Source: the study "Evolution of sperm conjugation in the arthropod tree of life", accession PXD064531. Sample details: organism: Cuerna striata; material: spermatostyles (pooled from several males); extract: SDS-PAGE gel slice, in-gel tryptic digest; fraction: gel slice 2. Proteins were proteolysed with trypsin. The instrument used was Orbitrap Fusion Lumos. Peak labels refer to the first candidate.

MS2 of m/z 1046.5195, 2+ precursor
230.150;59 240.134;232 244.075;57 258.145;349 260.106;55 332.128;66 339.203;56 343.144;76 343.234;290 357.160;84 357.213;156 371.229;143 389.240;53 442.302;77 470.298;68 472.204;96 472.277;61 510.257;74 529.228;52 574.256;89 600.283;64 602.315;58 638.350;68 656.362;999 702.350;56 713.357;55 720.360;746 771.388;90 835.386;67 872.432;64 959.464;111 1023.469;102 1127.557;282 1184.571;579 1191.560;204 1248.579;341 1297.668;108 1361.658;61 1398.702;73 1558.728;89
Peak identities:
y3 389.24
y6 720.36
y7 835.39
y9 1023.47
y11 1191.56
y12 1248.58
y13 1361.66
b3 258.15
b4 371.23
b5 470.30
y4-CH4SO 472.28
y6-CH4SO 656.36
y6-H2O 702.35
y7-CH4SO 771.39
y8-CH4SO 872.43
y9-CH4SO 959.46
y11-CH4SO 1127.56
y13-CH4SO 1297.67
b3-H2O 240.13
a3 230.15
a4 343.23
a5 442.30
internal PSM[Oxidation] 332.13
internal IGPA 339.20
internal SGIV 357.21
internal PASTD 472.20
internal PSM[Oxidation]LE 574.26
Peptide call: LSGIVC[Carbamidomethyl]TIGPASTDPSM[Oxidation]LEK
Confidence: 99%
PTMs: carbamidomethylation on C6 and oxidation on M17
Error: +0.8 ppm
Share of listed intensity explained: 78%
Source protein: Pyruvate kinase (g.25095, A0A1B6G1K6)
Position in protein: 94-113
Measured neutral mass: 2091.024 Da
Residues whose order the peaks leave open: L1-G3, C6-T7, P10-A11, S12-T13, P15-M17, L18-K20